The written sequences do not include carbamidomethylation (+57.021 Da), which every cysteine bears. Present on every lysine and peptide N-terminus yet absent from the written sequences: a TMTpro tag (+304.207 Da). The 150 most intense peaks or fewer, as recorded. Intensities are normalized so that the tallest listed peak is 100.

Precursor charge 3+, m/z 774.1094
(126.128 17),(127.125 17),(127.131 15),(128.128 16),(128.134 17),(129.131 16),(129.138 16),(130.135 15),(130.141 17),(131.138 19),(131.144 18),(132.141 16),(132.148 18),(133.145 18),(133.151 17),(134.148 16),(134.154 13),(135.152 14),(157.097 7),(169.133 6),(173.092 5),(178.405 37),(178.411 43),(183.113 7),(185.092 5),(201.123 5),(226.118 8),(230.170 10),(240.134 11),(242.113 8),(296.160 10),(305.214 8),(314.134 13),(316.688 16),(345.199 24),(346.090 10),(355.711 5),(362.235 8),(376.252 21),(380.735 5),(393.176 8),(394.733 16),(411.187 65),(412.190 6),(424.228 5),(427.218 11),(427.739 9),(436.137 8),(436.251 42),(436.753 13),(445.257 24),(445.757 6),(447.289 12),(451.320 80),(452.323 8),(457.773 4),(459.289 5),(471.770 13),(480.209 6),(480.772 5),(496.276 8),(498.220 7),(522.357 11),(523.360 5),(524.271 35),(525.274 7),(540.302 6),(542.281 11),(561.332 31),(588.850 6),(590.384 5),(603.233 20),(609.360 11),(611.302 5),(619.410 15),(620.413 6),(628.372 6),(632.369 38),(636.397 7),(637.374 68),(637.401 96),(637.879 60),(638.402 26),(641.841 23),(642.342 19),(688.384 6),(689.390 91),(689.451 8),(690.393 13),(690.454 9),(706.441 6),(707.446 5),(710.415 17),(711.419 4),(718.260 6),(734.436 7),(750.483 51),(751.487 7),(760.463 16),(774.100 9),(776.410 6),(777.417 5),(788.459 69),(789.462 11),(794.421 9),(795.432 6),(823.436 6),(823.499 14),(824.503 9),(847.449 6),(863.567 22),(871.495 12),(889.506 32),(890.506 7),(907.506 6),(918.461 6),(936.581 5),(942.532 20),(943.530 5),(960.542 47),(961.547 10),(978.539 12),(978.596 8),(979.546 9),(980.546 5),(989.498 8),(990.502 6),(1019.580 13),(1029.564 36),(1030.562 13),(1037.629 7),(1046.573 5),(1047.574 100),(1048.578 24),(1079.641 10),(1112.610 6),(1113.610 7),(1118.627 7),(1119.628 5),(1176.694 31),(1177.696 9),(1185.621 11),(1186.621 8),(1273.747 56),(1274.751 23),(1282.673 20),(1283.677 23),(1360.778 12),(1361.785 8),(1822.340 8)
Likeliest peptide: AANAGVTASPPTDLIWK
Confidence: firm
Mods: only the fixed ones; Monoisotopic mass: 2319.3084 Da; Precursor mass error: -0.9 ppm; Explained intensity: 68%; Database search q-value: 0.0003; From protein: Lamin-B1 (LMNB1, P20700); Residues: 500-516; Organism: Homo sapiens; Neutral mass: 2319.306 Da; Residues whose order the peaks leave open: none
Annotation: 126.13 (reporter) | 127.13 (reporter) | 127.13 (reporter) | 128.13 (reporter) | 128.13 (reporter) | 129.13 (reporter) | 129.14 (reporter) | 130.14 (reporter) | 130.14 (reporter) | 131.14 (reporter) | 131.14 (reporter) | 132.14 (reporter) | 132.15 (reporter) | 133.15 (reporter) | 133.15 (reporter) | 134.15 (reporter) | 134.15 (reporter) | 135.15 (reporter) | 157.10 (int(GV)) | 173.09 (int(TA)) | 183.11 (int(VT-H2O)) | 185.09 (int(SP)) | 201.12 (int(VT)) | 296.16 (int(PPT)) | 305.21 (whole tag) | 314.13 (int(PTD)) | 376.25 (b1+) | 411.19 (int(PPTD)) | 412.19 (int(PPTD) 13C) | 427.22 (int(PTDL)) | 447.29 (b2+) | 451.32 (y1+) | 452.32 (y1+ 13C) | 524.27 (int(PPTDL)) | 525.27 (int(PPTDL) 13C) | 540.30 (int(PTDLI)) | 561.33 (b3+) | 588.85 (y7++) | 628.37 (y8-H2O++) | 632.37 (b4+) | 637.37 (y8++) | 637.40 (y2+) | 637.88 (y8++ 13C) | 638.40 (y2+ 13C) | 689.39 (b5+) | 690.39 (b5+ 13C) | 750.48 (y3+) | 751.49 (y3+ 13C) | 760.46 (a6+) | 788.46 (b6+) | 789.46 (b6+ 13C) | 863.57 (y4+) | 871.50 (b7-H2O+) | 889.51 (b7+) | 890.51 (b7+ 13C) | 942.53 (b8-H2O+) | 943.53 (b8-H2O+ 13C) | 960.54 (b8+) | 961.55 (b8+ 13C) | 978.60 (y5+) | 1019.58 (a9+) | 1029.56 (b9-H2O+) | 1030.56 (b9-H2O+ 13C) | 1047.57 (b9+) | 1048.58 (b9+ 13C) | 1079.64 (y6+) | 1176.69 (y7+) | 1177.70 (y7+ 13C) | 1273.75 (y8+) | 1274.75 (y8+ 13C) | 1360.78 (y9+) | 1361.79 (y9+ 13C)

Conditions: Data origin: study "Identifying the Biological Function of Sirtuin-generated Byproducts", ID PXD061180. Species sampled: Homo sapiens. Conditions of this sample: strain: HCT116; material: cell lysate; extract: soluble fraction after 48-58 °C heat gradient; multiplexed treatments: water control, O-acetyl-ADP-ribose, ADP-ribose, nicotinamide, NAD, AMP (1 mM each). Proteins were cut into peptides with trypsin. Which instrument and fragmentation? Orbitrap Fusion Lumos and HCD.